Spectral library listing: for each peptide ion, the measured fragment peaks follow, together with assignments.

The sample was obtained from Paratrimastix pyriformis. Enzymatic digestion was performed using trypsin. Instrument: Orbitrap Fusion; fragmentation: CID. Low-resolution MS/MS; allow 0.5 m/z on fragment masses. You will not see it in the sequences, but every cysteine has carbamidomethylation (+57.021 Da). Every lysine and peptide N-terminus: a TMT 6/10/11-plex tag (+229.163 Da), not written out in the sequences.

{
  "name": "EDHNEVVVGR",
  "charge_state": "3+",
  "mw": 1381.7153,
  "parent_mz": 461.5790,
  "mzs": [427.86, 430.26, 363.34, 529.36, 455.69, 477.33, 454.67, 611.23, 331.31, 306.27, 658.38, 449.98, 413.86, 468.70, 292.32, 614.53, 474.30, 419.36, 526.88, 530.38, 431.35, 445.89, 518.27, 772.42, 418.66, 568.20, 354.48, 612.34, 659.43, 605.20, 429.16, 359.30, 232.30, 283.71, 452.53, 512.70, 386.96, 447.03, 576.59, 314.70, 244.26, 504.23, 343.24, 440.07, 332.26, 513.34, 175.17, 349.36, 248.18, 613.11, 226.18, 593.19, 444.04, 441.67, 405.16, 368.77, 539.49, 369.67, 378.26, 640.34, 773.42, 494.96, 755.34, 216.14],
  "intensities": [1000, 639, 483, 401, 395, 331, 248, 208, 190, 186, 168, 166, 158, 155, 151, 132, 112, 98, 95, 94, 89, 73, 67, 67, 66, 57, 52, 43, 43, 42, 42, 41, 41, 41, 41, 39, 36, 36, 36, 34, 34, 32, 32, 28, 25, 24, 24, 23, 23, 22, 22, 22, 21, 21, 21, 21, 20, 20, 20, 19, 19, 18, 16, 16],
  "assignment": ["b5++", "y4", "b4++", "y5", "", "b6++", "", "b3", "y3 or a1", "b3++", "y6", "", "", "b6-NH3++ or b6-H2O++", "", "", "b2", "", "b7++", "y5 isotope", "y4 isotope", "", "", "y7", "", "", "", "b3 isotope", "y6 isotope", "", "", "b1", "", "", "", "", "", "", "", "", "", "", "", "", "", "", "y1", "", "", "", "", "", "", "", "", "", "", "", "", "", "y7 isotope", "", "", ""]
}
Match confidence: 99%